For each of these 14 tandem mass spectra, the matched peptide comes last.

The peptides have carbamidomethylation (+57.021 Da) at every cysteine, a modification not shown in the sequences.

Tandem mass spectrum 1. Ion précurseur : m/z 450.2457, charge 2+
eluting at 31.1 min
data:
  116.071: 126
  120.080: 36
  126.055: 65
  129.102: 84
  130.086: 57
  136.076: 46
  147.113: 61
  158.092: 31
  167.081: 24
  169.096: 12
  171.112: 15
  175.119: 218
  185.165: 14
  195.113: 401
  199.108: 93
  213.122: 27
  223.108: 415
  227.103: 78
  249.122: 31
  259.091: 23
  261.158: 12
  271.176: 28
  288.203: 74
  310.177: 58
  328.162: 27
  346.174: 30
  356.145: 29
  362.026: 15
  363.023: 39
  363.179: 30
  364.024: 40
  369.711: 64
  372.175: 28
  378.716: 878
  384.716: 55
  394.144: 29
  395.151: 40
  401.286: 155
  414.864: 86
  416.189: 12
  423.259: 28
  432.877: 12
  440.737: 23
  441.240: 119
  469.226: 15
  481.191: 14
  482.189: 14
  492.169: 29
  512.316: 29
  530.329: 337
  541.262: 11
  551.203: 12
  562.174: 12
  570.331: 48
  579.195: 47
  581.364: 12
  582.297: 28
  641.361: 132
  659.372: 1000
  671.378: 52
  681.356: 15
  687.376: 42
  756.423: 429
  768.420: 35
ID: (ac)-TPEELLR - confident, 99%
Protein: Charged multivesicular body protein 2a (CHMP2A, O43633)
Peak labels: y5+ = 659.372; y6++ = 378.716; y6+ = 756.423; b2-H2O+ = 223.108; y4+ = 530.329; y1+ = 175.119; y3+ = 401.286; y5-H2O+ = 641.361; a1+ = 116.071; prec-H2O++ = 441.240; internal PE-CO = 199.108; internal PE = 227.103; y2+ = 288.203; y6-H2O++ = 369.711; y1-NH3+ = 158.092; internal PEE = 356.145; y4-H2O+ = 512.316; y2-NH3+ = 271.176; internal EEL = 372.175; a2+ = 213.122; internal EE = 259.091; internal PEEL = 469.226; b4-H2O+ = 481.191

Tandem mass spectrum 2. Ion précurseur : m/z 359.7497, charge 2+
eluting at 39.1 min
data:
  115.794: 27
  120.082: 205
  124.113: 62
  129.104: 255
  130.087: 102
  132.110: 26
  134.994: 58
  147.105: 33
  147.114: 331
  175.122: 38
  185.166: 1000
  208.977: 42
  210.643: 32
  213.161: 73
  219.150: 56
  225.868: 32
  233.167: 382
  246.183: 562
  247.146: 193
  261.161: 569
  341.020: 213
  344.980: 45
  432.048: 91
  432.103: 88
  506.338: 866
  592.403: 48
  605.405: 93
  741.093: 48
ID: LVFLVK - probable, 90%
Protein: Cleavage and polyadenylation specificity factor subunit 1 (CPSF1, Q10570)
Peak labels: a2+ = 185.166; y4+ = 506.338; internal FL = 261.161; y2+ = 246.183; internal FL-CO = 233.167; y1+ = 147.114; y1-H2O+ = 129.104; Imm-F = 120.082; internal VF = 247.146; y1-NH3+ = 130.087; y5+ = 605.405; b2+ = 213.161; internal VF-CO = 219.150

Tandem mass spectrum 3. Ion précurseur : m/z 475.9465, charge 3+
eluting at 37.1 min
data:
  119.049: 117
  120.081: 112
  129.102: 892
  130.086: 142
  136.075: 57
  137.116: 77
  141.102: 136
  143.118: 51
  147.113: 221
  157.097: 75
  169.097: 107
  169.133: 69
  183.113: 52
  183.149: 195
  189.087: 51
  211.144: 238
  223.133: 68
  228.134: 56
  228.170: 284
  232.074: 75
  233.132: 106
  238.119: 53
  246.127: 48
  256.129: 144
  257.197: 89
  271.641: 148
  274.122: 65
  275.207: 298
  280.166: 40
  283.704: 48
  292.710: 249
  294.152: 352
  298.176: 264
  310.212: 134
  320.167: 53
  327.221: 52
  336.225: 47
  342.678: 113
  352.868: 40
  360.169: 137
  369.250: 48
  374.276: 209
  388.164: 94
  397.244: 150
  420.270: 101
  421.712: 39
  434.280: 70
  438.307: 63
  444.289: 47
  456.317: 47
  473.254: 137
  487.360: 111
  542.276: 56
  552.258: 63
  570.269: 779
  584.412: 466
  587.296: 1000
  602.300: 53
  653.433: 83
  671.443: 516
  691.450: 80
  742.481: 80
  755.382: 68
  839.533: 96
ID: KACLNPASPIVKK - confident, 99%
Protein: Growth-regulated alpha protein (CXCL1, P09341)
Peak labels: b5+ = 587.296; y1-H2O+ = 129.102; b5-NH3+ = 570.269; y6+ = 671.443; y5+ = 584.412; b5++ = 294.152; y2+ = 275.207; internal VK = 228.170; internal SPI = 298.176; y5++ = 292.710; internal PI = 211.144; y1+ = 147.113; y3+ = 374.276; internal PI-CO = 183.149; internal SPIV = 397.244; internal PAS = 256.129; y1-NH3+ = 130.086; b4+ = 473.254; b3+ = 360.169; internal PA-CO = 141.102; internal PIV = 310.212; b6++ = 342.678; y4+ = 487.360; internal PA = 169.097; y8++ = 420.270; y8+ = 839.533; internal CLN = 388.164; y2-H2O+ = 257.197; y6-H2O+ = 653.433; y7+ = 742.481; internal AC = 232.074; b7+ = 755.382; internal CL = 274.122; internal PIVK = 438.307; internal LN = 228.134; internal PAS-H2O = 238.119; b2-NH3+ = 183.113; y6-H2O++ = 327.221; internal CL-CO = 246.127; y6++ = 336.225; internal SPI-H2O = 280.166; b8++ = 421.712

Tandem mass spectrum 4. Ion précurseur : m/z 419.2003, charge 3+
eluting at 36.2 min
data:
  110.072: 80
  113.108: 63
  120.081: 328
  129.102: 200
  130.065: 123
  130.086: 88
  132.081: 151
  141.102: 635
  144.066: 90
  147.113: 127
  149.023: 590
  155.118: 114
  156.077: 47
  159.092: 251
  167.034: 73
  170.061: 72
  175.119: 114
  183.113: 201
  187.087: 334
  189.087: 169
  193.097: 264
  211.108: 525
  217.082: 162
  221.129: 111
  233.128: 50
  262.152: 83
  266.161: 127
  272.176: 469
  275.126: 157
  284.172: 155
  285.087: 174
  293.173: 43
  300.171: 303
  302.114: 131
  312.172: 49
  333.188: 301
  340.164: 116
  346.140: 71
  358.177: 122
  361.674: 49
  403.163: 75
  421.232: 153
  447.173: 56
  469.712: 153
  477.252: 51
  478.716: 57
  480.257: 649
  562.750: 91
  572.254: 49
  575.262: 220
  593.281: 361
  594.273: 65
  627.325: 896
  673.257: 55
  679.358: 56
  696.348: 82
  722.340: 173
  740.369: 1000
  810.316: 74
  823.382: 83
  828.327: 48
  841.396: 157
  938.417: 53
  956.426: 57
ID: LWDTFGDHHK - confident, 99%
Peak labels: a2+ = 272.176; y5+ = 593.281; Imm-F = 120.081; b2+ = 300.171; Imm-W = 159.092; y1-H2O+ = 129.102; y6-H2O+ = 722.340; y7+ = 841.396; y2+ = 284.172; y3+ = 421.232; y8-H2O++ = 469.712; y1+ = 147.113; y2-H2O+ = 266.161; y9-H2O++ = 562.750; y1-NH3+ = 130.086; y7-H2O+ = 823.382; Imm-H = 110.072; internal WDT = 403.163; y8+ = 956.426; y8++ = 478.716; internal GDHH = 447.173; y8-H2O+ = 938.417; y6-H2O++ = 361.674

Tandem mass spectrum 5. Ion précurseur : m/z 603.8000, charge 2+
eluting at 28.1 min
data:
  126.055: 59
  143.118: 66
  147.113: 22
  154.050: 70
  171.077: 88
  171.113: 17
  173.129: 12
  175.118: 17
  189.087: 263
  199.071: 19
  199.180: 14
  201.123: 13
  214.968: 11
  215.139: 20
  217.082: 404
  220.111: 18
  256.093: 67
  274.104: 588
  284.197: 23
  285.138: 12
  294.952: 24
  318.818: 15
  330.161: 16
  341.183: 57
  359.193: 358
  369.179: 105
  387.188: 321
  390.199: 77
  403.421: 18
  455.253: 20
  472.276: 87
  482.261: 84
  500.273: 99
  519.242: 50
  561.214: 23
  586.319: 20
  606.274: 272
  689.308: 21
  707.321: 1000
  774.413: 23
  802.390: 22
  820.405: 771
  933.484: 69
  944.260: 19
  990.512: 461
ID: SEGLITSENEK - probable, 90%
Protein: Tyrosine-protein phosphatase non-receptor type 12 (PTPN12, Q05209)
Peak labels: y6+ = 707.321; y7+ = 820.405; b3+ = 274.104; y9+ = 990.512; b2+ = 217.082; a4+ = 359.193; b4+ = 387.188; y5+ = 606.274; a2+ = 189.087; b4-H2O+ = 369.179; b5+ = 500.273; a5+ = 472.276; b5-H2O+ = 482.261; y3+ = 390.199; y8+ = 933.484; b3-H2O+ = 256.093; internal GL-CO = 143.118; y4+ = 519.242; internal GLI = 284.197; y1+ = 147.113; y7-H2O+ = 802.390; y6-H2O+ = 689.308; internal IT = 215.139; b2-H2O+ = 199.071; internal GL = 171.113

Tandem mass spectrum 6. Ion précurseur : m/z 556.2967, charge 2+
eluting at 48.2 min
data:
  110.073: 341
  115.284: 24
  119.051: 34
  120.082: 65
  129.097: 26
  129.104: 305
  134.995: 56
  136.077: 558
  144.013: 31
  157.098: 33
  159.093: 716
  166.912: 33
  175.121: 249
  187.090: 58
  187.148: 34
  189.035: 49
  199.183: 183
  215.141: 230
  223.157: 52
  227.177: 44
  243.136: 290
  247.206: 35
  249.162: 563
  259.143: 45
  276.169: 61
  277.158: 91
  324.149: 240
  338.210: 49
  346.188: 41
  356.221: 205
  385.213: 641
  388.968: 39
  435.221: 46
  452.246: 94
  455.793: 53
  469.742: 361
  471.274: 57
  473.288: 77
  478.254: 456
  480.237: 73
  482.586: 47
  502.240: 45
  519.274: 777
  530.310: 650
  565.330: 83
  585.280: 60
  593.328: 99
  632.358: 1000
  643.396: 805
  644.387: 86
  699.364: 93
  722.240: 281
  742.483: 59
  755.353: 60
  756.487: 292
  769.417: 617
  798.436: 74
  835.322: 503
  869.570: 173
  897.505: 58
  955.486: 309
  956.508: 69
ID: GVWHLGWTR - confident, 99%
Protein: Interferon-induced helicase C domain-containing protein 1 (IFIH1, Q9BYX4)
Peak labels: y5+ = 632.358; y4+ = 519.274; Imm-W = 159.093; y6++ = 385.213; y6+ = 769.417; y7++ = 478.254; y7-NH3++ = 469.742; Imm-H = 110.073; a2+ = 129.104; y1+ = 175.121; internal WH = 324.149; b5+ = 593.328; a4+ = 452.246; a5+ = 565.330; b4+ = 480.237; y2+ = 276.169; y2-NH3+ = 259.143; y4-NH3+ = 502.240; b2+ = 157.098

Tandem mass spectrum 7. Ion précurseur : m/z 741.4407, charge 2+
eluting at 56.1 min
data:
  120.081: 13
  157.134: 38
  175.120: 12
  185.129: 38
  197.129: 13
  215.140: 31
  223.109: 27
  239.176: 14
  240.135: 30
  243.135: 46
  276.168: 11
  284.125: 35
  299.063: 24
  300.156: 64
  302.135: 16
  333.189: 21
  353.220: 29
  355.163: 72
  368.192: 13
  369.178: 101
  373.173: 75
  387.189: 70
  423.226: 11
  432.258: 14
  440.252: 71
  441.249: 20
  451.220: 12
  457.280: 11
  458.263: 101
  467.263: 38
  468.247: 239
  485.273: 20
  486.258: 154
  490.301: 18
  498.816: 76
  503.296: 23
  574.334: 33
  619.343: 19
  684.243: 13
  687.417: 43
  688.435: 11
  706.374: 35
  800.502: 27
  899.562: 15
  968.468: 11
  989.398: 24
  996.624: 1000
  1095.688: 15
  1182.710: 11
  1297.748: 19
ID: ALN(deam)SVPVIIAAVGTR - confident, 99%
Protein: Rho-related BTB domain-containing protein 3 (RHOBTB3, O94955)
Peak labels: y10+ = 996.624; b5-H2O+ = 468.247; b5+ = 486.258; a5+ = 458.263; b4-H2O+ = 369.178; y10++ = 498.816; b4+ = 387.189; b3+ = 300.156; y7+ = 687.417; b2+ = 185.129; a2+ = 157.134; internal N(deam)SV-H2O = 284.125; y6+ = 574.334; y8+ = 800.502; y5+ = 503.296; y3+ = 333.189; y13+ = 1297.748; y10-NH3++ = 490.301; internal N(deam)SV = 302.135; y11+ = 1095.688; y4+ = 432.258; internal VP = 197.129; y1+ = 175.120; y2+ = 276.168

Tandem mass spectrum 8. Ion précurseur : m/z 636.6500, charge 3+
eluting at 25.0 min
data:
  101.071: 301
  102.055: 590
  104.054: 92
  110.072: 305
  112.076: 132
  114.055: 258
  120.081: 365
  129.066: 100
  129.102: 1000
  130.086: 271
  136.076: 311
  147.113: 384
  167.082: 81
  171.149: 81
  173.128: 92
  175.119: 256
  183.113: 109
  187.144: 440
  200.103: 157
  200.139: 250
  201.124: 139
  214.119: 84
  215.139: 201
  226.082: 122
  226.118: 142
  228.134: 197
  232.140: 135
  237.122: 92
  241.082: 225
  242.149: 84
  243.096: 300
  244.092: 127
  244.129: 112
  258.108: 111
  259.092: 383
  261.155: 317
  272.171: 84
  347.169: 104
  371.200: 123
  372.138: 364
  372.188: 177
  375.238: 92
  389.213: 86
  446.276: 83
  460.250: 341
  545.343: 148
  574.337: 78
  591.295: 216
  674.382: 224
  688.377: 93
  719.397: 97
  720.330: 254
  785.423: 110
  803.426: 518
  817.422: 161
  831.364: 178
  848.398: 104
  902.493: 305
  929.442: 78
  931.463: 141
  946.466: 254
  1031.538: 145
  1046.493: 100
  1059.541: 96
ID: KVFAQNEEIQEMAQNK with an M+1 precursor - probable, 90%
Protein: Anterior gradient protein 3 (AGR3, Q8TD06)
Peak labels: y1-H2O+ = 129.102; Imm-E = 102.055; y1+ = 147.113; Imm-F = 120.081; y4+ = 460.250; y2+ = 261.155; Imm-Q = 101.071; y1-NH3+ = 130.086; b8+ = 946.466; y6+ = 720.330; y5+ = 591.295; y7-NH3+ = 831.364; y3-NH3+ = 372.188; b7+ = 817.422; y2-NH3+ = 244.129; y7+ = 848.398; internal FAQ = 347.169; b9+ = 1059.541; b6+ = 688.377; b3+ = 375.238; Imm-M = 104.054; y3+ = 389.213; b4+ = 446.276; b8-NH3+ = 929.442; b5+ = 574.337

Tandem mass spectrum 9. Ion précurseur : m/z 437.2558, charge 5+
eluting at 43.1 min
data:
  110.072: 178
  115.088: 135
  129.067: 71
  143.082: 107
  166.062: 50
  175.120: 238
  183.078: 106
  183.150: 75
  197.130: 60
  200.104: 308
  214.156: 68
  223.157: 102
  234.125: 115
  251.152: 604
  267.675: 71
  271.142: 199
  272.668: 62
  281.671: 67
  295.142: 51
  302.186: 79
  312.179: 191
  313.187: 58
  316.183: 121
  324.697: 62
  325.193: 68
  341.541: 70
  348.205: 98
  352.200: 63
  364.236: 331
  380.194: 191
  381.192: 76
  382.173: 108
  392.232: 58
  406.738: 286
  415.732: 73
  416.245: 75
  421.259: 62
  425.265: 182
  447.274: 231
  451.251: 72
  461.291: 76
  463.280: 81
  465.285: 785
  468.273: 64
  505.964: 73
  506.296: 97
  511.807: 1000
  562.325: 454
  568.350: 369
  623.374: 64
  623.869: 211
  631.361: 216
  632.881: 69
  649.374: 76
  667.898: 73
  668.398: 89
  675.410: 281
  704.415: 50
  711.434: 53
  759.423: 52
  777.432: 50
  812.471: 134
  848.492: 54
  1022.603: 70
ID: LHLTPSQAAQLPLHLHLHR - confident, 99%
Protein: Mitochondrial mRNA pseudouridine synthase RPUSD3 (RPUSD3, Q6P087)
Peak labels: y8++ = 511.807; b4+ = 465.285; b2+ = 251.152; y4+ = 562.325; y9++ = 568.350; b3+ = 364.236; internal QA = 200.104; y6++ = 406.738; y5+ = 675.410; y1+ = 175.120; b4-H2O+ = 447.274; b6-H2O+ = 631.361; y10-NH3++ = 623.869; internal QAA = 271.142; y2+ = 312.179; y3+ = 425.265; Imm-H = 110.072; internal AA-CO = 115.088; y6+ = 812.471; b6-H2O++ = 316.183; internal AA = 143.082; a2+ = 223.157; internal PLH = 348.205; y11++ 13C = 668.398; y7++ = 463.280; b6+ = 649.374; internal LPLH = 461.291; y11++ = 667.898; b8-H2O++ = 415.732; b9-H2O++ = 451.251; y8+++ = 341.541; y8+ = 1022.603; b6++ = 325.193; b5++ = 281.671; internal HLT = 352.200; b5-H2O++ = 272.668; internal AQL = 313.187; internal PLHLHL = 711.434; b7-H2O+ = 759.423; b7+ = 777.432

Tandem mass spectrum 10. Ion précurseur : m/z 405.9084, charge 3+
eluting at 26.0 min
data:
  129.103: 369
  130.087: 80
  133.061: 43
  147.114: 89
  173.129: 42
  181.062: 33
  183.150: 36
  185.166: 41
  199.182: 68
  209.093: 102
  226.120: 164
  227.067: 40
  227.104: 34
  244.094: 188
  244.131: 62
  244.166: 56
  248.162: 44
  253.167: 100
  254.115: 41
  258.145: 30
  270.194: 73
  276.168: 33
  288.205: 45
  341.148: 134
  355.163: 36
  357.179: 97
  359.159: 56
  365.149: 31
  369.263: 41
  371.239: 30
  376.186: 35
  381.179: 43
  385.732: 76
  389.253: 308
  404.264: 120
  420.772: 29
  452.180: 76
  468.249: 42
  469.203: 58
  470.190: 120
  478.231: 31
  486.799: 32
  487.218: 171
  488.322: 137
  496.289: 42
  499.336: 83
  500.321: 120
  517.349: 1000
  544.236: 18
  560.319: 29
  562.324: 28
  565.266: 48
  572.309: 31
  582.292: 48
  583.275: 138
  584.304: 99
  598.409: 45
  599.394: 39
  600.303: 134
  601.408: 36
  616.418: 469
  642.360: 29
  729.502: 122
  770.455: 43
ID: DKDQLVLRTK - confident, 99%
Protein: Spindle assembly abnormal protein 6 homolog (SASS6, Q6UVJ0)
Peak labels: y4+ = 517.349; y5+ = 616.418; y1-H2O+ = 129.103; internal DQ = 244.094; b4+ = 487.218; b2-H2O+ = 226.120; b5-NH3+ = 583.275; b3-H2O+ = 341.148; b5+ = 600.303; y6+ = 729.502; b4-NH3+ = 470.190; y4-NH3+ = 500.321; y3+ = 404.264; internal DQL = 357.179; y1+ = 147.114; y4-H2O+ = 499.336; y1-NH3+ = 130.087; internal LR = 270.194; b2+ = 244.131; b4-H2O+ = 469.203; b3+ = 359.159; b5-H2O+ = 582.292; y5-H2O+ = 598.409; y2+ = 248.162; internal VLR = 369.263; y5-NH3+ = 599.394; b2-NH3+ = 227.104; y8++ = 486.799; a5+ = 572.309; y7-NH3++ = 420.772

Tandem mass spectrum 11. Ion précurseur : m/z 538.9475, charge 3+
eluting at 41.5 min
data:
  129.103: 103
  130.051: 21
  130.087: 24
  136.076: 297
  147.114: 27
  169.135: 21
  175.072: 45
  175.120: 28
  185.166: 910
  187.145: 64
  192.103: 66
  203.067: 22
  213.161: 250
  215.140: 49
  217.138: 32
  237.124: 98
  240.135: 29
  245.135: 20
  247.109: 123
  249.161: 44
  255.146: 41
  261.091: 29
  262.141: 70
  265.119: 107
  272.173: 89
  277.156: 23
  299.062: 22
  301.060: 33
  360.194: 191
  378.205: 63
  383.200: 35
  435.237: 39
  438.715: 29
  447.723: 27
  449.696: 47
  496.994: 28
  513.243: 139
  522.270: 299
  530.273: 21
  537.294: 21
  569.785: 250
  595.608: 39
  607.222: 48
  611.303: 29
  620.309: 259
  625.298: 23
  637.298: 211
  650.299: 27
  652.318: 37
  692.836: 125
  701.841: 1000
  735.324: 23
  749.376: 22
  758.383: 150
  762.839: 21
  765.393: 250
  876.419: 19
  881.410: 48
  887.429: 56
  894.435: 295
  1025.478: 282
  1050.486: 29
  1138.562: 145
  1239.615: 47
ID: VIYTLMEKDSYPR - confident, 99%
Protein: Regulator of G-protein signaling 1 (RGS1, Q08116)
Peak labels: y11++ = 701.841; a2+ = 185.166; y4+ = 522.270; Imm-Y = 136.076; y7+ = 894.435; y8+ = 1025.478; y10++ = 620.309; b2+ = 213.161; y9++ = 569.785; y6+ = 765.393; y5+ = 637.298; internal IYT-H2O = 360.194; y12++ = 758.383; y9+ = 1138.562; y8++ = 513.243; y11-H2O++ = 692.836; internal YT-H2O = 247.109; internal YT = 265.119; internal YT-CO = 237.124; y2+ = 272.173; internal TL-CO = 187.145; internal IYT = 378.205; internal TL = 215.140; y10+ = 1239.615; internal DS-CO = 175.072; internal IY-CO = 249.161; y2-NH3+ = 255.146; y3+ = 435.237; y6++ = 383.200; internal LM-CO = 217.138; y7-H2O++ = 438.715; y10-H2O++ = 611.303; internal ME = 261.091; y1+ = 175.120; y7++ = 447.723; internal IY = 277.156; internal DS = 203.067; y12-H2O++ = 749.376; internal LM = 245.135; y7-H2O+ = 876.419

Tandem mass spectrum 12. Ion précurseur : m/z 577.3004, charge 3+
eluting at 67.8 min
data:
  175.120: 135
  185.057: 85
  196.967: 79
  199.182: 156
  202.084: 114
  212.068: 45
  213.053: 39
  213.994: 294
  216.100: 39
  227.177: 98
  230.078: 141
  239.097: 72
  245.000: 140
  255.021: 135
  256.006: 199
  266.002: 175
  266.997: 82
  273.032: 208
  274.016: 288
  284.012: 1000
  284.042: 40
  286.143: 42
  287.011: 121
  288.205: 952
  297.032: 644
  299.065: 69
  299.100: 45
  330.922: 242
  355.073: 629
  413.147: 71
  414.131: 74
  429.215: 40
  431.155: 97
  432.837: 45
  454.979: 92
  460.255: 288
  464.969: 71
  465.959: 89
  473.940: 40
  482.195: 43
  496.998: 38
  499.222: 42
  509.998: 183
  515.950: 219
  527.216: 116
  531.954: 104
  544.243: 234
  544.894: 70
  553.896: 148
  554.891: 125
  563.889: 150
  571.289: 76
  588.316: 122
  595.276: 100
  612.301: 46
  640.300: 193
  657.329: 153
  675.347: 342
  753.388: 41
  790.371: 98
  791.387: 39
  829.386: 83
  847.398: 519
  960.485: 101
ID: DNSNIILLGDSQGDLR - confident, 99%
Protein: Cytosolic 5'-nucleotidase 3A (NT5C3A, Q9H0P0)
Peak labels: y2+ = 288.205; y8+ = 847.398; y6+ = 675.347; y4+ = 460.255; b5+ = 544.243; b6-NH3+ = 640.300; b6+ = 657.329; b2+ = 230.078; y1+ = 175.120; y5+ = 588.316; b5-NH3+ = 527.216; a2+ = 202.084; y9+ = 960.485; y7+ = 790.371; b4+ = 431.155; y8-H2O+ = 829.386; b4-NH3+ = 414.131; b4-H2O+ = 413.147; b2-H2O+ = 212.068; b3-H2O+ = 299.100; internal LGD = 286.143; b7-NH3+ = 753.388; internal NSNI = 429.215; b2-NH3+ = 213.053

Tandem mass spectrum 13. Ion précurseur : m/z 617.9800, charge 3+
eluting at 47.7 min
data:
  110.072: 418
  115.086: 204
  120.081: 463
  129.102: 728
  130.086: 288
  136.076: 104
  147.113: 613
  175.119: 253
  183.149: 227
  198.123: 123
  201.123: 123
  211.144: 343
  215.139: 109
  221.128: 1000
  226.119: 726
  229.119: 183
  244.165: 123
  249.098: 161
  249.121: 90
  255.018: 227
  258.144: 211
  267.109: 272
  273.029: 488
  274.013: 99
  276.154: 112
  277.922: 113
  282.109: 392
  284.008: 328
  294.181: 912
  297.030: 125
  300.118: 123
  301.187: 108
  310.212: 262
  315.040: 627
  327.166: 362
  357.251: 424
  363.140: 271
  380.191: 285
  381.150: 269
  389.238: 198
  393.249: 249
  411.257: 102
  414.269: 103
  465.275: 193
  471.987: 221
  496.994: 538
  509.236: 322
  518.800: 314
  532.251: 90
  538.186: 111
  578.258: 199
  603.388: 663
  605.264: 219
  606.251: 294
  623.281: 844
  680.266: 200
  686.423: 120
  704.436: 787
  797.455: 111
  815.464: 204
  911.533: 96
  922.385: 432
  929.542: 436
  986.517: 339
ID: LEHENPSDPQTPLVFK with an M+1 precursor - probable, 90%
Protein: Presequence protease, mitochondrial (PITRM1, Q5JRX3)
Peak labels: y2+ = 294.181; b5+ = 623.281; y6+ = 704.436; y1-H2O+ = 129.102; internal PQ = 226.119; y5+ = 603.388; y1+ = 147.113; Imm-F = 120.081; y8+ = 929.542; b8+ = 922.385; Imm-H = 110.072; internal PSD-H2O = 282.109; internal PQT = 327.166; internal PL = 211.144; b4+ = 509.236; b5-NH3+ = 606.251; y1-NH3+ = 130.086; b3+ = 380.191; internal EH = 267.109; internal HEN-H2O = 363.140; internal HEN = 381.150; internal PLV = 310.212; y3+ = 393.249; internal PL-CO = 183.149; b5-H2O+ = 605.264; y7-NH3+ = 815.464; y8++ = 465.275; internal EH-H2O = 249.098; internal PQ-CO = 198.123; internal PSD = 300.118; y6-H2O+ = 686.423; a2+ = 215.139; internal TPLV = 411.257; y8-H2O+ = 911.533

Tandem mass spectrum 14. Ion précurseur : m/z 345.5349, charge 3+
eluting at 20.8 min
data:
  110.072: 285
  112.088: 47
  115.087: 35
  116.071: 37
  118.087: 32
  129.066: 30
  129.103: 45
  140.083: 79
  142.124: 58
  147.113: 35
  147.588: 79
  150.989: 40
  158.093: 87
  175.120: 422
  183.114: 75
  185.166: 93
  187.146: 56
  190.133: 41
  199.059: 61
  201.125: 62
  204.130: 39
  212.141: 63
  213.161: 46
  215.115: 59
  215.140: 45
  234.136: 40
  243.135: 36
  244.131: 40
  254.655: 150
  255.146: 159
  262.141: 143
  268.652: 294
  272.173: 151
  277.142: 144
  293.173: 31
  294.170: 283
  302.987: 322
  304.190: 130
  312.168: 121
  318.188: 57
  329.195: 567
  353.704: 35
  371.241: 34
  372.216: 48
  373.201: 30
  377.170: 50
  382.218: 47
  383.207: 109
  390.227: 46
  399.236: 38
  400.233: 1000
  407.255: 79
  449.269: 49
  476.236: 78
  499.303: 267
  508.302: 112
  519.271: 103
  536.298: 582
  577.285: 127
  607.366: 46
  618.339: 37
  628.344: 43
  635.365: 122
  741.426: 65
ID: HRLEVAGPR - confident, 99%
Protein: DNA-directed DNA/RNA polymerase mu (POLM, Q9NP87)
Peak labels: y4+ = 400.233; b4+ = 536.298; y3+ = 329.195; y1+ = 175.120; b4++ = 268.652; Imm-H = 110.072; b2+ = 294.170; y5+ = 499.303; y2-NH3+ = 255.146; y2+ = 272.173; b2-NH3+ = 277.142; b5+ = 635.365; y3-NH3+ = 312.168; a4+ = 508.302; y4-NH3+ = 383.207; b4-NH3+ = 519.271; y1-NH3+ = 158.093; b2++ = 147.588; b3+ = 407.255; y7+ = 741.426; b5++ = 318.188; y8++ = 449.269; Imm-R-NH3 = 112.088; b7++ = 382.218; b3-NH3+ = 390.227; internal LE-CO = 215.140; y6+ = 628.344; b3++ = 204.130; internal RLE = 399.236; b5-NH3+ = 618.339; internal LE = 243.135; b6++ = 353.704; internal AG = 129.066

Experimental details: The sample was sourced from Homo sapiens. The proteins underwent trypsin digestion. Fragmentation by HCD.